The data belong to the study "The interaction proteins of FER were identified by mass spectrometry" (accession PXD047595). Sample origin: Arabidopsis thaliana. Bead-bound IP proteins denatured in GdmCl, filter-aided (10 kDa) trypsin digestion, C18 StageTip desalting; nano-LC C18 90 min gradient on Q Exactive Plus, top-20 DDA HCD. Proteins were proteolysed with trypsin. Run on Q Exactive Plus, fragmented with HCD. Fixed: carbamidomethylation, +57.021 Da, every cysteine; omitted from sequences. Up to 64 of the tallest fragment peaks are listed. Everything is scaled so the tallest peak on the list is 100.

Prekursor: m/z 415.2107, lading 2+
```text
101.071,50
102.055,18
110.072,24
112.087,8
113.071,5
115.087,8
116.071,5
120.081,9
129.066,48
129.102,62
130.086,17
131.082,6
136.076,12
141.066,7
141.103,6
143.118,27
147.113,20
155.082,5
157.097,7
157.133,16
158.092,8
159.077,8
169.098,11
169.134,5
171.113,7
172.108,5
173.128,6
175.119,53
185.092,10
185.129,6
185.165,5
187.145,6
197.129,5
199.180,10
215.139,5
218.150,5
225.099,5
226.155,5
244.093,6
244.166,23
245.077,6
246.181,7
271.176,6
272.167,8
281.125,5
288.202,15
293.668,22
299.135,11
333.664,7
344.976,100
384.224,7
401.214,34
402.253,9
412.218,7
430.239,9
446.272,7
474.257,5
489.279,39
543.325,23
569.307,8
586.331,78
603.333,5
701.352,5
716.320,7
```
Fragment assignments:
| m/z | ion |
|---|---|
| 101.071 | a2 |
| 112.087 | imm R-17 |
| 129.066 | b2 |
| 158.092 | y1-17 |
| 175.119 | y1 |
| 244.093 | b3 |
| 271.176 | y2-17 |
| 281.125 | int PSN-18 |
| 288.202 | y2 |
| 293.668 | y5^2+ |
| 299.135 | int PSN |
| 412.218 | int PSNI |
| 489.279 | y4 |
| 569.307 | y5-17 |
| 586.331 | y5 |
| 701.352 | y6 |
Shortlist: {"GADPSNIR": "99%"}
Modified residues: none; Molecular formula: C33H56N12O13; Precursor error: -2.6 ppm; Backbone bonds with an ion: 5 of 7; Neutral mass: 828.407 Da; Cleavage: one end was not made by the enzyme; Order not fixed by the main ion series: G1-A2, S5-N6